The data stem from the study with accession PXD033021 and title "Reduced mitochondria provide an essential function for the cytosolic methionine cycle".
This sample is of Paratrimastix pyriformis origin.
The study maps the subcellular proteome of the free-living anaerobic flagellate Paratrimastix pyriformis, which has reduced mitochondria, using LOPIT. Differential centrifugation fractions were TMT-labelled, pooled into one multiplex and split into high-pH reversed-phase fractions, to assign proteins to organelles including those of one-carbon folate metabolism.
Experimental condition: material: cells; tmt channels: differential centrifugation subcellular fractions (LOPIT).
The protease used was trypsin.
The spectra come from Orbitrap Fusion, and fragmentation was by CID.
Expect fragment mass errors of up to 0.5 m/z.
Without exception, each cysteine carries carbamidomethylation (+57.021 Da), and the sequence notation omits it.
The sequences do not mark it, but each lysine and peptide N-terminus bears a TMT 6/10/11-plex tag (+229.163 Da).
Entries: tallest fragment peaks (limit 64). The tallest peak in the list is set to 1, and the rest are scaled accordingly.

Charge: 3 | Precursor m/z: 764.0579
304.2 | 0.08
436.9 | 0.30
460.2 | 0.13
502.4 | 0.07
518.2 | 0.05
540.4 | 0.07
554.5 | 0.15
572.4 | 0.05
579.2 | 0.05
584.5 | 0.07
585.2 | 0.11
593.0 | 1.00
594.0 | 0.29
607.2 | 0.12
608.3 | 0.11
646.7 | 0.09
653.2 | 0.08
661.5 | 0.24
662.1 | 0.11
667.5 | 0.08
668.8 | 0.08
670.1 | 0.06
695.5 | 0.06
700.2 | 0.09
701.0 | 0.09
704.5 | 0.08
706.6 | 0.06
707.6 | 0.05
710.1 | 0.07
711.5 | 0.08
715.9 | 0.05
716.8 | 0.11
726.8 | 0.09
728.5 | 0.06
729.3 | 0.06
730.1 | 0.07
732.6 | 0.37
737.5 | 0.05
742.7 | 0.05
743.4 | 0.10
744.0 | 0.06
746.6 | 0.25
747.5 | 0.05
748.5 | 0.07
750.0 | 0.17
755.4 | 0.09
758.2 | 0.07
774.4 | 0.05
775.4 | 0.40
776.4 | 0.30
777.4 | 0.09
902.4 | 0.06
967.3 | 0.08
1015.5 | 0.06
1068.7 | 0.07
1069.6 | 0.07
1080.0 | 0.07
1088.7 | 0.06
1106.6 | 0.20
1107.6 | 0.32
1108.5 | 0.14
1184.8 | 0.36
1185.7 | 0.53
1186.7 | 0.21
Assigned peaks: {"518.2": "y4", "774.4": "y6 +QQ", "902.4": "y7 +Q", "1184.8": "y10 +PGQ", "593.0": "y10^2", "661.5": "y11^2 +H", "710.1": "y12^2 +P", "460.2": "b2 +ET", "607.2": "b3 +F", "304.2": "b3^2", "704.5": "b4 +P", "775.4": "b5 +A", "436.9": "b6^2 +P", "1106.6": "b8 +PH", "701.0": "y12-18^2"}
Peptide candidates:
* ETFPAPPHPGQQQQQQSR (very high, 99%)
Backbone bonds with an ion: 10 of 17
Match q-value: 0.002
Precursor neutral mass: 2289.152 Da